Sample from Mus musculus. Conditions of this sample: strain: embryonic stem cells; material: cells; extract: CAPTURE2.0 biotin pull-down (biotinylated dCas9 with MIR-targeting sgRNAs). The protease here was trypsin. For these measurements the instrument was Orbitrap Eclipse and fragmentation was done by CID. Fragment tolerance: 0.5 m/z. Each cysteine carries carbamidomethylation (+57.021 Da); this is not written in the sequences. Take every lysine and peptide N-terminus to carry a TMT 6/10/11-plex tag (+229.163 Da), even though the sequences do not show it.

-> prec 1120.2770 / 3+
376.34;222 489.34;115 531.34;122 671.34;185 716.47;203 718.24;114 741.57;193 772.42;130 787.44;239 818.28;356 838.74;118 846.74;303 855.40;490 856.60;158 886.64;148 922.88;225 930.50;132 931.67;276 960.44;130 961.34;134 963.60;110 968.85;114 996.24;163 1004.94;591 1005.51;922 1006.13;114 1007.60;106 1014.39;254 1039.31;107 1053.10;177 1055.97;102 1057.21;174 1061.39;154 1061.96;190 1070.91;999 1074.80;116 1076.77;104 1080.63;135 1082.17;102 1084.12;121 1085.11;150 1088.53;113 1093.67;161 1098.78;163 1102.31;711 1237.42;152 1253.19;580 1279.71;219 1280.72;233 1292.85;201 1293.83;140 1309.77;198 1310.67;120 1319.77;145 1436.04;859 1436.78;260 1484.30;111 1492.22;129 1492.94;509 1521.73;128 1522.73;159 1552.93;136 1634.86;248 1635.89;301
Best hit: ISTPLNPGNPVNNQMFIQDYVANLLK (90%)
PTMs: only the fixed ones
Matched intensity: 26%
Protein match: Exportin-1 (Xpo1, Q6P5F9)
Taxon: Mus musculus
Observed mass: 3357.809 Da
Stretches of unproven order: I1-T3, P4-L5, P7-V11, N13-Q14, F16-I17, Q18-Y20, N23-L24
Peak labels:
mz,ion
1436.04,b24^2
855.40,b6
787.44,y5
376.34,y1
716.47,y4
1292.85,y9
1309.77,y21^2
741.57,b5
1237.42,b20^2
886.64,y6
1319.77,b11
1293.83,y9+i
1552.93,y11
1492.22,b25^2
531.34,b3
838.74,b14^2
489.34,y2
963.60,y14^2